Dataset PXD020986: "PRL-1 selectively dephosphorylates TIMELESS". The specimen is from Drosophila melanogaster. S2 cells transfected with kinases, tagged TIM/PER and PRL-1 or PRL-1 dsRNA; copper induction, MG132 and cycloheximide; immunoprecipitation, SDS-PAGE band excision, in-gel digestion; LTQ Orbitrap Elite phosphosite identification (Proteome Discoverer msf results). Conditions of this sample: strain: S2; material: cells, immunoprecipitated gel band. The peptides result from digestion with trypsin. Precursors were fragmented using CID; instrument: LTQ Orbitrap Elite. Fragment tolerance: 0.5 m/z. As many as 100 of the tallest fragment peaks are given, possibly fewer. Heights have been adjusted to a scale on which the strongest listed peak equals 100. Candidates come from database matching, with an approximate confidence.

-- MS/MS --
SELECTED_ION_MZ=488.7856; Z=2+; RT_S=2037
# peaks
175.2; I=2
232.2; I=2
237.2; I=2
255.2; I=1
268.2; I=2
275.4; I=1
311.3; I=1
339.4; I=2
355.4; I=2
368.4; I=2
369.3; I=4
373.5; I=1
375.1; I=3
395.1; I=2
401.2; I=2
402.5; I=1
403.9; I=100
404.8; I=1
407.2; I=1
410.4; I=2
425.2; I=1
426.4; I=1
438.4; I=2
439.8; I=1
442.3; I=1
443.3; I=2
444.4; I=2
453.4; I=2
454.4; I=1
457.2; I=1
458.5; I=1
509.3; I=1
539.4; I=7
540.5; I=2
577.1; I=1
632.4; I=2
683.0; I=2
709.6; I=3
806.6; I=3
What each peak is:
| m/z | ion |
|---|---|
| 232.2 | y2 |
| 268.2 | b3 |
| 369.3 | y3 |
| 403.9 | y8++ |
| 410.4 | a5 |
| 438.4 | b5 |
| 539.4 | y5 |
| 540.5 | y5 isotope |
| 709.6 | y7 |
| 806.6 | y8 |
Proposed peptide: GLPGLAVHGR, 99%
Molecular formula: C43H73N15O11 | Monoisotopic mass: 975.5614 Da